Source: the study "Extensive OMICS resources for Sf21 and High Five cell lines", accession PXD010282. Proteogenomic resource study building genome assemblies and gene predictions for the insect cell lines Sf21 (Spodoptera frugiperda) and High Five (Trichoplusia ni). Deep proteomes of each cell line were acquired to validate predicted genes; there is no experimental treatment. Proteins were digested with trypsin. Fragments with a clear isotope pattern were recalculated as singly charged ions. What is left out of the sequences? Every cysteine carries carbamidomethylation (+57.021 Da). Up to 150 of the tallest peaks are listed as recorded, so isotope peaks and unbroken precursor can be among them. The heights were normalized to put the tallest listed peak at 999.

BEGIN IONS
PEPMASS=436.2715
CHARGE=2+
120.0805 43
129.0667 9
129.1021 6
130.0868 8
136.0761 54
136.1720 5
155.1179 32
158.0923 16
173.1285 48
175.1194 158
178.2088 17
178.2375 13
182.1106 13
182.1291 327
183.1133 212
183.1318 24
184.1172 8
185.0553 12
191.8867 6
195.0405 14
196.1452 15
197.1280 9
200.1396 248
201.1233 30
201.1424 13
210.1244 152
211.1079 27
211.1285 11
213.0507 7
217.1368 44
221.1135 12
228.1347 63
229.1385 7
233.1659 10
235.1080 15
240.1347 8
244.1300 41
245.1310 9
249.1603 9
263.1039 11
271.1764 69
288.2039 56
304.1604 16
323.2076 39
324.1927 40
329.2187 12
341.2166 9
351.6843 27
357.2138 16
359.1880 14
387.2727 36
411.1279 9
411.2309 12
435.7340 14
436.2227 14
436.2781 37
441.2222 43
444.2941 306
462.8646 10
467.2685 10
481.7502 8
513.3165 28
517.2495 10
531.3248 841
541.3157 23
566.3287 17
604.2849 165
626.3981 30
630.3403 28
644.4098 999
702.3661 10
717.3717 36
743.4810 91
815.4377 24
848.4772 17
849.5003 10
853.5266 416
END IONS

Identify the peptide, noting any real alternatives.
QVLSGVLR (0.99)

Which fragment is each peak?
175.1194 -> y1, 288.2039 -> y2, 387.2727 -> y3, 444.2941 -> y4, 531.3248 -> y5, 644.4098 -> y6, 743.4810 -> y7, 228.1347 -> b2, 341.2166 -> b3, 158.0923 -> y1-NH3, 271.1764 -> y2-NH3, 513.3165 -> y5-H2O, 626.3981 -> y6-H2O, 210.1244 -> b2-H2O, 211.1079 -> b2-NH3, 323.2076 -> b3-H2O, 324.1927 -> b3-NH3, 566.3287 -> b6-H2O, 200.1396 -> a2, 173.1285 -> internal LS-CO, 183.1133 -> internal LS-H2O, 201.1233 -> internal LS, 244.1300 -> internal SGV, 357.2138 -> internal VLSG, 184.1172 -> internal LS-H2O isotope, 201.1424 -> a2 isotope, 211.1285 -> b2-H2O isotope, 229.1385 -> b2 isotope, 245.1310 -> internal SGV isotope

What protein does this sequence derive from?
SFRICE_009943 (SFRICE_009943, A0A2H1VFZ5, Spodoptera frugiperda), residues 832 to 839 (other genes whose proteins hold it: 2).

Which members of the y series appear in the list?
y1, y2, y3, y4, y5, y6 and y7.